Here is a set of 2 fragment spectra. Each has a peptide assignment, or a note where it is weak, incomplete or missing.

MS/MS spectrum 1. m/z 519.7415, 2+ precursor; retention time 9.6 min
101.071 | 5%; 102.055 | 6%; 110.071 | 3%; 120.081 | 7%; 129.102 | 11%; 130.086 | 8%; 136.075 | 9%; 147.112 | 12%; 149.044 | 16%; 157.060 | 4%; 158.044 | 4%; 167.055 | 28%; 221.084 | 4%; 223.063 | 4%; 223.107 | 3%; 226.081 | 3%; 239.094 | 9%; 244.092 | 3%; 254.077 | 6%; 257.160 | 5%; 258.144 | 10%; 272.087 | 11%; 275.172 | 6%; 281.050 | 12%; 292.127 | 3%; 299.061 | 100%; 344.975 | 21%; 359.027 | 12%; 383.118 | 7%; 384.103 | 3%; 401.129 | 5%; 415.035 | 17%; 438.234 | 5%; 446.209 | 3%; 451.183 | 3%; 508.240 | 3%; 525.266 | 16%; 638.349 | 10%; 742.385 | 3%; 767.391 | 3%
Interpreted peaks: 147.112 = y1+ | 275.172 = y2+ | 438.234 = y3+ | 525.266 = y4+ | 638.349 = y5+ | 767.391 = y6+ | 158.044 = b1+ | 272.087 = b2+ | 401.129 = b3+ | 129.102 = y1-H2O+ | 130.086 = y1-NH3+ | 257.160 = y2-H2O+ | 258.144 = y2-NH3+ | 508.240 = y4-NH3+ | 254.077 = b2-H2O+ | 383.118 = b3-H2O+ | 384.103 = b3-NH3+ | 244.092 = a2+ | 101.071 = imm(Q) | 102.055 = imm(E) | 136.075 = imm(Y)
Peptide call: [Formyl]-ENELSYQK
Conf.: 0.80
Competing matches: none
Measured neutral mass: 1037.468 Da

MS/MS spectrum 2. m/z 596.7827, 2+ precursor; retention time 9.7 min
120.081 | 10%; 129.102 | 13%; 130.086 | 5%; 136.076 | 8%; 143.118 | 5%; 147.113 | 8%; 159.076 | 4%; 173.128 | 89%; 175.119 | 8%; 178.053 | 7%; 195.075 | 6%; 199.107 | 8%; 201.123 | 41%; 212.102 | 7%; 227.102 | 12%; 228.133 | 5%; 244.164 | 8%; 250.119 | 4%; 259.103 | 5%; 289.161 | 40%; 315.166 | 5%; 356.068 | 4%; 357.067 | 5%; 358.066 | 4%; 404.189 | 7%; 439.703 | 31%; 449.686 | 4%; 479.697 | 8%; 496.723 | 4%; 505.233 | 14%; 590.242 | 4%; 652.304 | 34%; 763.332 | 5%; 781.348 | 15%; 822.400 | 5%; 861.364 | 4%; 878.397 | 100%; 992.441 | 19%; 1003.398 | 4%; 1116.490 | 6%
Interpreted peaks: 175.119 = y1+ | 289.161 = y2+ | 404.189 = y3+ | 505.233 = y4+ | 652.304 = y5+ | 781.348 = y6+ | 878.397 = y7+ | 439.703 = y7++ | 992.441 = y8+ | 496.723 = y8++ | 201.123 = b2+ | 315.166 = b3+ | 763.332 = y6-H2O+ | 861.364 = y7-NH3+ | 173.128 = a2+ | 199.107 = int(PE-CO) | 212.102 = int(NP) | 227.102 = int(PE) | 228.133 = int(LN) | 590.242 = int(PEFTD) | 120.081 = imm(F)
Peptide call: SLNPEFTDNR
Conf.: 0.99
Competing matches: none
Theoretical neutral mass: 1191.5520 Da; Protein match: Major vault protein alpha (mvpA, P34118); Residues: 428-437; Measured neutral mass: 1191.551 Da

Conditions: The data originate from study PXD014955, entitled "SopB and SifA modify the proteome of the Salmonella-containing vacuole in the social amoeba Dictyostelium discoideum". The study covers Dictyostelium discoideum and Salmonella enterica subsp. enterica serovar Typhimurium str. 14028S. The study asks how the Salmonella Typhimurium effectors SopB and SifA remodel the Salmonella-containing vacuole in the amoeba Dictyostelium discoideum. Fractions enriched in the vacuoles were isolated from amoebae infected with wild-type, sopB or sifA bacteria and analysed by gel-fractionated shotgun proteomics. Recorded for this sample: fraction: gel slice 3. For digestion, trypsin was used. The instrument was Q Exactive, and the fragmentation method was HCD.